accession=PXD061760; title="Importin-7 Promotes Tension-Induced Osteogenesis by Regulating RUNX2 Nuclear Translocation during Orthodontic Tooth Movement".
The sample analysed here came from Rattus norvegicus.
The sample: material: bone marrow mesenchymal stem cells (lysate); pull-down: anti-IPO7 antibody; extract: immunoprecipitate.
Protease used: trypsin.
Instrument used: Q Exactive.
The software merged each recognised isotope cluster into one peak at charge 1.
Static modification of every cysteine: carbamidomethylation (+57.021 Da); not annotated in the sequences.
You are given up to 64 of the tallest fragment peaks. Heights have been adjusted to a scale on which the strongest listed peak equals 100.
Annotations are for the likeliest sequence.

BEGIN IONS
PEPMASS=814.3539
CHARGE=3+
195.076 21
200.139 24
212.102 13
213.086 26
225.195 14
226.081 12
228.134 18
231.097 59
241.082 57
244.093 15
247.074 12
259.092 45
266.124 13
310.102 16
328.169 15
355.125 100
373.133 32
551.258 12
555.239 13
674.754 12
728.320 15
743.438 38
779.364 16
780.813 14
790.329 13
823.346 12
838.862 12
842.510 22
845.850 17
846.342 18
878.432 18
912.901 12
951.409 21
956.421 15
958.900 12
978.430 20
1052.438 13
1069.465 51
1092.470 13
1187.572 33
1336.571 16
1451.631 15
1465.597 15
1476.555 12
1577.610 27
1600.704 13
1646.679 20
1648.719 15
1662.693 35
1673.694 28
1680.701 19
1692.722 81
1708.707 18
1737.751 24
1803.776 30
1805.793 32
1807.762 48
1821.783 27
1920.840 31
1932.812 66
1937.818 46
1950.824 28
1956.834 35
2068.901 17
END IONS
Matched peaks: no ion series assigned
Plausible peptides: unassigned